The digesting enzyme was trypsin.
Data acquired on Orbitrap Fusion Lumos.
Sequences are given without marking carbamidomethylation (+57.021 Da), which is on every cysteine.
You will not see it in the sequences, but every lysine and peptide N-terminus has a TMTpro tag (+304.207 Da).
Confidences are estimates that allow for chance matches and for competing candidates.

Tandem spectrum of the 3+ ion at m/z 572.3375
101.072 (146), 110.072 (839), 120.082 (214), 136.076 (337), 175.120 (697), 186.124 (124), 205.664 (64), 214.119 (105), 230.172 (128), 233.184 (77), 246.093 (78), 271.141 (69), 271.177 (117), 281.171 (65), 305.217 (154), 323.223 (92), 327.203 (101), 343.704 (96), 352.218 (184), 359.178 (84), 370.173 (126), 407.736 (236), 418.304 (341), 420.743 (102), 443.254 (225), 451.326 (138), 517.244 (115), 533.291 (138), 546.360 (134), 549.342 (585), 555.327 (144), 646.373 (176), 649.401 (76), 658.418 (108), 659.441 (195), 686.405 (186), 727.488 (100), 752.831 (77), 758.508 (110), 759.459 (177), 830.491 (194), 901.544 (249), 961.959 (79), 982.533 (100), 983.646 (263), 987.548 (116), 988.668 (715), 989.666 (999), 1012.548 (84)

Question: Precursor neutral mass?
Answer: The value is 1713.991 Da, the product of (m/z − 1.00728) and 3.

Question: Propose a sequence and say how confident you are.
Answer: LMHQAALLGGMIR, 0.90

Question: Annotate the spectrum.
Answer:
- 101.072: Q immonium
- 110.072: H immonium
- 175.120: y1
- 246.093: internal GGM
- 271.141: internal QAA
- 271.177: y2-17
- 305.217: intact tag
- 343.704: b3^2
- 359.178: internal LGGM
- 407.736: b4^2
- 418.304: b1
- 443.254: b5^2
- 533.291: y5
- 549.342: b2
- 646.373: y6
- 658.418: a3
- 686.405: b3
- 759.459: y7
- 830.491: y8
- 901.544: y9

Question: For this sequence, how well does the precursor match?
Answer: A theoretical m/z of 572.3308 puts the error at +11.6 ppm.

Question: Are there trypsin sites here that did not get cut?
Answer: No.

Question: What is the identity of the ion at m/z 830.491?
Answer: At m/z 830.491 the ion is y8, which denotes the last 8 residues (ALLGGMIR), charge 1+.